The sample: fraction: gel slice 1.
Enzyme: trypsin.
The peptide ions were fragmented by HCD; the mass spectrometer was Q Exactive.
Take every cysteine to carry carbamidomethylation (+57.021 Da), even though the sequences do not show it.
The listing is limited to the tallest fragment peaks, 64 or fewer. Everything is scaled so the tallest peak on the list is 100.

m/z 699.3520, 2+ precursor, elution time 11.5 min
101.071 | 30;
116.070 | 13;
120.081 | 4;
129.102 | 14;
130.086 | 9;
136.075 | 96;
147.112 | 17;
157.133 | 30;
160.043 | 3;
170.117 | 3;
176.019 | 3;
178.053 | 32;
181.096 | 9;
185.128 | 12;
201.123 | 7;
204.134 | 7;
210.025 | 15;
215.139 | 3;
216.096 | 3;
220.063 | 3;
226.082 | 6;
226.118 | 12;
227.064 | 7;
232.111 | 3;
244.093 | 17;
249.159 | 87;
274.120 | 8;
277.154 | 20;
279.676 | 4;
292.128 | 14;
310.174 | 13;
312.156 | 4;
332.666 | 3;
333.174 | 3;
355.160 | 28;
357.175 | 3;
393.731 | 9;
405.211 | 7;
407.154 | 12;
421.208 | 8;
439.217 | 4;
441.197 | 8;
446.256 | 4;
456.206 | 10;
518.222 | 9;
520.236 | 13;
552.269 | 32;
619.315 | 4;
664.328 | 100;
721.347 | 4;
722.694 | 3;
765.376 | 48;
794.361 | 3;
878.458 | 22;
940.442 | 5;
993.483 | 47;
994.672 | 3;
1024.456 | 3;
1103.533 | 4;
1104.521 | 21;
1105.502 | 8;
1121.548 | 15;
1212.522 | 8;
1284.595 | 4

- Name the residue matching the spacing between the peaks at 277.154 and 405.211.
  Difference 128.057, in line with glutamine (Q) (residue mass 128.059).

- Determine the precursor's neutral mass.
  1396.689 Da, the result of (m/z minus 1.00728) times 2.

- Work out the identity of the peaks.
  147.112 [y1 +K], 310.174 [y2 +Y], 439.217 [y3 +E], 664.328 [y5 +PQ], 332.666 [y5^2], 765.376 [y6 +T], 878.458 [y7 +I], 993.483 [y8 +D], 1121.548 [y9 +Q], 1284.595 [y10 +Y], 277.154 [b2 +LY], 405.211 [b3 +Q], 520.236 [b4 +D], 129.102 [y1-H2O], 130.086 [y1-NH3], 421.208 [y3-H2O], 1103.533 [y9-H2O], 1104.521 [y9-NH3], 552.269 [y9-H2O^2], 249.159 [a2], 215.139 [internal IT], 216.096 [internal QD-CO], 226.118 [internal PQ], 244.093 [internal QD], 292.128 [internal YQ], 355.160 [internal PQE], 357.175 [internal QDI], 407.154 [internal YQD], 456.206 [internal TPQE], 518.222 [internal PQEY], 101.071 [immonium Q], 136.075 [immonium Y]

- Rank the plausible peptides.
  LYQDITPQEYK
Posterior probability: 99%
Could also be: n/a